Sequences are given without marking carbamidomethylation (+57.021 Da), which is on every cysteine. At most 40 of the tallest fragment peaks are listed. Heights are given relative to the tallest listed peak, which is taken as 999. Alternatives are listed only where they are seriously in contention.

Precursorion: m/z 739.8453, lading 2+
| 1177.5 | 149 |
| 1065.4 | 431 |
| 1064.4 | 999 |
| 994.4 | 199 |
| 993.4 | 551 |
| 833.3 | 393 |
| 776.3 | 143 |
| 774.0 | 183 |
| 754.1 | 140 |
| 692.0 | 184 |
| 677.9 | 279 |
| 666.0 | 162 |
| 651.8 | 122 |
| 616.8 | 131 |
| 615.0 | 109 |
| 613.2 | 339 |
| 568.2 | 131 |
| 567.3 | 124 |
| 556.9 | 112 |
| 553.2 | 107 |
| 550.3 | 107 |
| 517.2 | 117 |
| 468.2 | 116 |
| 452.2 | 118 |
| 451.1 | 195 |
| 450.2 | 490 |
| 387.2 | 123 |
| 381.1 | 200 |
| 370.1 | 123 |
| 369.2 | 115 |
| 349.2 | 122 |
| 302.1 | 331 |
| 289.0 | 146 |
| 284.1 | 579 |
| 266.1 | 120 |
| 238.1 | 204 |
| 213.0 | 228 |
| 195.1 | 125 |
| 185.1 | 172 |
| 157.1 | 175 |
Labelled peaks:
213.0 b2-H2O+
284.1 b3-H2O+
302.1 b3+
349.2 y3+
387.2 a4+
450.2 y4+
451.1 y4+ 13C
468.2 b5-H2O+
613.2 y5+
776.3 y6+
833.3 y7+
993.4 y8+
994.4 y8+ 13C
1064.4 y9+
1065.4 y9+ 13C
1177.5 y10+
Best candidate: ETAIACGYYTTTK 0.99
Chemical formula: C64H99N15O23S
Monoisotopic mass: 1477.6759 Da
Precursor mass error: +0.1 ppm
Explained intensity: 61%
Bond coverage: 8 of 12
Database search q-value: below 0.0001
Taxon: Trichodesmium erythraeum
Precursor neutral mass: 1477.676 Da
Order not fixed by the main ion series: E1-A3, T11-K13

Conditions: The sample under study is from Trichodesmium erythraeum IMS101. Experimental condition: strain: IMS101. Peptides were generated by digestion with trypsin. The instrument was Orbitrap Fusion. Fragments were measured at unit resolution, so match them within 0.5 m/z.